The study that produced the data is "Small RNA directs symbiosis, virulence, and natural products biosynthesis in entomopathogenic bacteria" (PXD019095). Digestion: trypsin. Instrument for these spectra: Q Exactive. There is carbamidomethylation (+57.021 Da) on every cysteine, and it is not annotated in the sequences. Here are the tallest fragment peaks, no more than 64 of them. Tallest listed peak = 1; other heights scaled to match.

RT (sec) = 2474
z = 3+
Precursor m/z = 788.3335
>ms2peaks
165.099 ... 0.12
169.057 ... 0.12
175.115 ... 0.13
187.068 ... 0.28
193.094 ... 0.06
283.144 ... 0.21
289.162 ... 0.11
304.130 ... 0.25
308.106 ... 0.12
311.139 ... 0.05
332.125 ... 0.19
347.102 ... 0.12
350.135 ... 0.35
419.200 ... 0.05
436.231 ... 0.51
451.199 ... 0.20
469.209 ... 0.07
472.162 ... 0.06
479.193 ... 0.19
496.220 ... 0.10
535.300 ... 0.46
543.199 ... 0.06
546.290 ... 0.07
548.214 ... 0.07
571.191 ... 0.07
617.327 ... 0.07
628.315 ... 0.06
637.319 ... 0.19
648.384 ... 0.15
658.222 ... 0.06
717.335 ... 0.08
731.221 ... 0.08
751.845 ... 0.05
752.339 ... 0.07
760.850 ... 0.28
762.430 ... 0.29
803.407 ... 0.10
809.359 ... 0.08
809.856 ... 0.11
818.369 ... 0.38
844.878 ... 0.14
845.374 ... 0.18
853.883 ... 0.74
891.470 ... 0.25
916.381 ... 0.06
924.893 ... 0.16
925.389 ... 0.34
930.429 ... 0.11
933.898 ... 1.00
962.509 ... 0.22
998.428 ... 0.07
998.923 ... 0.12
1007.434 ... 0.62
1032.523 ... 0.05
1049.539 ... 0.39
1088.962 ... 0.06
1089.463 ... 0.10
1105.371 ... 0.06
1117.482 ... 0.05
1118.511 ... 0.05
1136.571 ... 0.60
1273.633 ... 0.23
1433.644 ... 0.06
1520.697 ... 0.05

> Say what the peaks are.
m/z 187.07: int. AD
m/z 283.14: int. YF-CO
m/z 289.16: y2
m/z 308.11: int. FC
m/z 311.14: int. YF
m/z 332.13: b3-H2O
m/z 347.10: int. CAD
m/z 350.14: b3
m/z 419.20: y3-NH3
m/z 436.23: y3
m/z 472.16: int. SCHS
m/z 479.19: b4-H2O
m/z 535.30: y4
m/z 628.32: y11-H2O++
m/z 637.32: y11++
m/z 648.38: y5
m/z 717.34: y12++
m/z 751.85: y13-H2O++
m/z 752.34: y13-NH3++
m/z 760.85: y13++
m/z 762.43: y6
m/z 809.36: y14-H2O++
m/z 809.86: y14-NH3++
m/z 818.37: y14++
m/z 844.88: y15-H2O++
m/z 845.37: y15-NH3++
m/z 853.88: y15++
m/z 891.47: y7
m/z 924.89: y16-H2O++
m/z 925.39: y16-NH3++
m/z 933.90: y16++
m/z 962.51: y8
m/z 998.43: y17-H2O++
m/z 998.92: y17-NH3++
m/z 1007.43: y17++
m/z 1049.54: y9
m/z 1088.96: y18++
m/z 1089.46: y18++ iso1
m/z 1117.48: y19++
m/z 1136.57: y10
m/z 1273.63: y11
m/z 1520.70: y13

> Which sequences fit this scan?
EGYFCADSCHSSAENLVFNR
Match confidence: firm

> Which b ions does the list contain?
b3.